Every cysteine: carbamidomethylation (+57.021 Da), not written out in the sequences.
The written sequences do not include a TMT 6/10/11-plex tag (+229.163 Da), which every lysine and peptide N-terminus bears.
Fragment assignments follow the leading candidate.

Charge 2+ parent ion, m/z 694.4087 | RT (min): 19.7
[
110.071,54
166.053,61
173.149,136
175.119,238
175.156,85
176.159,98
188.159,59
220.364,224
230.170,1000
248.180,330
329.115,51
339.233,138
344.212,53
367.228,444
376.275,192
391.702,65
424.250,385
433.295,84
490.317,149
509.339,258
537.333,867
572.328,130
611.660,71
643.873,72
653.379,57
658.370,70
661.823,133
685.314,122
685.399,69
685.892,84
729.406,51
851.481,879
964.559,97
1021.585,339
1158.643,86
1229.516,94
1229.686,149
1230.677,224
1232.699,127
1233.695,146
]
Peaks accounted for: 376.28 (y1); 490.32 (y2); 653.38 (y3); 851.48 (y5); 964.56 (y6); 1021.59 (y7); 367.23 (b1); 424.25 (b2); 537.33 (b3); 339.23 (a1); 509.34 (a3); 685.40 (p-H2O++); 685.89 (p-NH3++); 110.07 (immonium H); 230.17 (whole tag)
Best hit: HGLPTYNK
Estimated confidence: firm
Formula: C58[13C]8H104N14[15N]2O16 | Calculated mass: 1386.8025 Da | Precursor mass error: +0.2 ppm | Intensity explained: 63% | Measured neutral mass: 1386.803 Da | Order not fixed by the main ion series: P4-T5

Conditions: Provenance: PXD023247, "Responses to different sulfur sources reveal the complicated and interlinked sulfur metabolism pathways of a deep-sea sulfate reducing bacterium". Source organism: Oceanidesulfovibrio marinus. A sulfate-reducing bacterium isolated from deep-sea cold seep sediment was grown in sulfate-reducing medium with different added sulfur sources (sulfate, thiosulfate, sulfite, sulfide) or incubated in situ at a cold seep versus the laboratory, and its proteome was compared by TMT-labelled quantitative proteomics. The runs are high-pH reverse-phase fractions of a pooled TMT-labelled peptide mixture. Recorded for this sample: run type: fraction series; strain: CS1; material: cells. Protein digestion was performed with trypsin. MS/MS on Q Exactive Plus, fragmentation by HCD.